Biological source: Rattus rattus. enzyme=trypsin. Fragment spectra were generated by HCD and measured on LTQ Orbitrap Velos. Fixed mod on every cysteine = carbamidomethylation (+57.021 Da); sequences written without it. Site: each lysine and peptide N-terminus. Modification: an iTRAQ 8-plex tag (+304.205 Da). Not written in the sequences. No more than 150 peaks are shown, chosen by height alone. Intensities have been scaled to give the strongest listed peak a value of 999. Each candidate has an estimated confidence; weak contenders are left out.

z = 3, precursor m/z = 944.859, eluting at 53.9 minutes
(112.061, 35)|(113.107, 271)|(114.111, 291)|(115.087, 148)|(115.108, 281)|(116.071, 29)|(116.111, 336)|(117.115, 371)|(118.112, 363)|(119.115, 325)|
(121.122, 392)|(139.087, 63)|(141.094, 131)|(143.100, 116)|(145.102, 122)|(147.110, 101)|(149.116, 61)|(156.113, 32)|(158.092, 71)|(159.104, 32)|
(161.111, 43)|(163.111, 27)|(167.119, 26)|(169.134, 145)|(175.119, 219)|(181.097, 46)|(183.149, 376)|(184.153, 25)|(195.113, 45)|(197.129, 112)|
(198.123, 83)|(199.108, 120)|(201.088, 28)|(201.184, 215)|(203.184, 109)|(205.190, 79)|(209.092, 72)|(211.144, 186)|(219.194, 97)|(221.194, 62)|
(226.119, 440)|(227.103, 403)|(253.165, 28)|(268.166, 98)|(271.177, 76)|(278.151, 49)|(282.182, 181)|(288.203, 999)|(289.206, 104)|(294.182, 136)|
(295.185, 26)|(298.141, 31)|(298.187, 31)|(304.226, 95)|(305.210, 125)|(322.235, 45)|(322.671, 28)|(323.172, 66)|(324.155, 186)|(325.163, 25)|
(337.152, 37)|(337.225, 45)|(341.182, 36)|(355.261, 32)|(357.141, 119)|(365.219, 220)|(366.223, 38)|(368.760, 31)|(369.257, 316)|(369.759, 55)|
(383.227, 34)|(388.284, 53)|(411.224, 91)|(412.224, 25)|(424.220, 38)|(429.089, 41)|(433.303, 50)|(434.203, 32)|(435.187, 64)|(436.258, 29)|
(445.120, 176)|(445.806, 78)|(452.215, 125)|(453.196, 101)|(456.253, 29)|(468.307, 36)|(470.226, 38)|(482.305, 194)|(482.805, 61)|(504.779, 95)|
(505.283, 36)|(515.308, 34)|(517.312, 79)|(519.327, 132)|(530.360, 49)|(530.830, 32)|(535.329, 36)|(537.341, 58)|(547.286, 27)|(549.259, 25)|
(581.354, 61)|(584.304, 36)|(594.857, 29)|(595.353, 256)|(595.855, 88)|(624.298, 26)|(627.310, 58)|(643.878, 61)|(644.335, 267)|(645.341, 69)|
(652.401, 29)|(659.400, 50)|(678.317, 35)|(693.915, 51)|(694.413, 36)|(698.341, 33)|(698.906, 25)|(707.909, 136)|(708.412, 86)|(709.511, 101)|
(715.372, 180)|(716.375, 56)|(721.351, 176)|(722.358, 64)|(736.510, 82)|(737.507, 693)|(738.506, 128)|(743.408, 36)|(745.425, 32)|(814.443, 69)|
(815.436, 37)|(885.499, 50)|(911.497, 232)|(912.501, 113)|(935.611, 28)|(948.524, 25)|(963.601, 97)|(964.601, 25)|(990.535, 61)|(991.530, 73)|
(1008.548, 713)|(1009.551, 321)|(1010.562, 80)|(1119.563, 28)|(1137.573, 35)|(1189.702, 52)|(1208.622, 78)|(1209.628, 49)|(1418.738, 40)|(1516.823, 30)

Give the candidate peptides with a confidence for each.
KPEPEPQPIAEPPVAPSGDLR (99%)

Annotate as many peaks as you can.
113.107: tag reporter, 114.111: tag reporter, 115.108: tag reporter, 116.111: tag reporter, 117.115: tag reporter, 118.112: tag reporter, 119.115: tag reporter, 121.122: tag reporter, 158.092: y1-NH3, 167.119: PP-CO internal, 169.134: PV-CO internal, 175.119: y1, 183.149: PI-CO internal, 184.153: PI-CO internal iso1, 195.113: PP internal, 197.129: PV internal, 198.123: PQ-CO internal, 199.108: PE-CO internal, 201.088: AE internal, 209.092: PE-H2O internal, 211.144: PI internal, 226.119: PQ internal, 227.103: PE internal, 268.166: PVA internal, 271.177: y2-NH3, 282.182: PIA internal, 288.203: y2, 289.206: y2 iso1, 294.182: PPV internal, 295.185: PPV internal iso1, 298.141: AEP internal, 305.210: tag ion, 322.671: y6++, 323.172: PQP internal, 324.155: PEP internal, 325.163: PEP internal iso1, 357.141: PSGD internal, 365.219: PPVA internal, 366.223: PPVA internal iso1, 369.257: b1++, 369.759: b1++ iso1, 411.224: PIAE internal, 412.224: PIAE internal iso1, 436.258: PQPI internal, 452.215: PEPQ internal, 453.196: PEPE internal, 456.253: y9++, 470.226: PSGDL internal, 482.305: b3++, 482.805: b3++ iso1, 504.779: y10++, 505.283: y10++ iso1, 530.830: b4++, 547.286: y5, 549.259: PEPQP internal, 595.353: b5++, 595.855: b5++ iso1, 627.310: y6-NH3, 643.878: b6++, 644.335: y6, 645.341: y6 iso1, 678.317: PEPEPQ internal, 698.341: y7-NH3, 698.906: b7-H2O++, 707.909: b7++, 708.412: b7++ iso1, 709.511: a1, 715.372: y7, 716.375: y7 iso1, 737.507: b1, 738.506: b1 iso1, 814.443: y8, 815.436: y8 iso1, 911.497: y9, 912.501: y9 iso1, 935.611: a3, 963.601: b3, 964.601: b3 iso1, 990.535: y10-H2O, 991.530: y10-NH3, 1008.548: y10, 1009.551: y10 iso1, 1010.562: y10 iso2, 1119.563: y11-H2O, 1137.573: y11, 1189.702: b5, 1208.622: y12, 1209.628: y12 iso1, 1418.738: y14

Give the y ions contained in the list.
y1, y2, y5, y6, y7, y8, y9, y10, y11, y12 and y14.

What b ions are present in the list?
b1, b3, b4, b5, b6 and b7.

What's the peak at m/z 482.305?
m/z 482.305 represents b3++, namely the first 3 residues (KPE), charge 2+.

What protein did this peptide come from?
TBC1 domain family, member 22a (Tbc1d22a, A0A8I5ZPV1, Rattus norvegicus), residues 116 to 136 (other genes whose proteins hold it: 1).